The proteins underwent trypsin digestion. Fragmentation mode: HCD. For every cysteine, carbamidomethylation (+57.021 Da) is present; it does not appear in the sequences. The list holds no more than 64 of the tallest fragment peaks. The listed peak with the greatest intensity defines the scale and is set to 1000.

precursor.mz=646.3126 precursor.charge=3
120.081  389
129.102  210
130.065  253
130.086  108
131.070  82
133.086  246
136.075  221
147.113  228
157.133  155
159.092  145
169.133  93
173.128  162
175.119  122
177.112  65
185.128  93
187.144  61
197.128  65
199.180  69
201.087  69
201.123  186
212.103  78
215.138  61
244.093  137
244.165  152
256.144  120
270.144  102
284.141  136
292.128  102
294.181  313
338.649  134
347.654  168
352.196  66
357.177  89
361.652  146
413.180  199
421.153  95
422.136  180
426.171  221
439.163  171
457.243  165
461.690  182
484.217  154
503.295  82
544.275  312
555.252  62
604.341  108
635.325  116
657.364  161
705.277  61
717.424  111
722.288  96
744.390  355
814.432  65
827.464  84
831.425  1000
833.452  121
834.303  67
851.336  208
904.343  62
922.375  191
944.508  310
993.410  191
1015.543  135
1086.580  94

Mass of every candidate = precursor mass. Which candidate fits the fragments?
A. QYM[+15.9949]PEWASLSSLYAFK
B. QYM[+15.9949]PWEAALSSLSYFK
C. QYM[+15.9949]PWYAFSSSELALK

QYM[+15.9949]PWEAALSSLSYFK, option B.

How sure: 99%
Explained peaks: y1 (147.11), y2 (294.18), y3 (457.24), y4 (544.28), y5 (657.36), y6 (744.39), y7 (831.43), y8 (944.51), y9 (1015.54), y10 (1086.58), b2 (292.13), b3 (439.16), b5 (722.29), b6 (851.34), b7 (922.38), b8 (993.41), y1-18 (129.10), y1-17 (130.09), b3-18 (421.15), b3-17 (422.14), b6-17 (834.30), internal AL-28 (157.13), internal LS-28 (173.13), internal AL (185.13), internal EA (201.09), internal LS (201.12), internal PW-28 (256.14), internal PW (284.14), internal PWE (413.18), internal PWEA (484.22), internal PWEAA (555.25), immonium F (120.08), immonium Y (136.08), immonium W (159.09)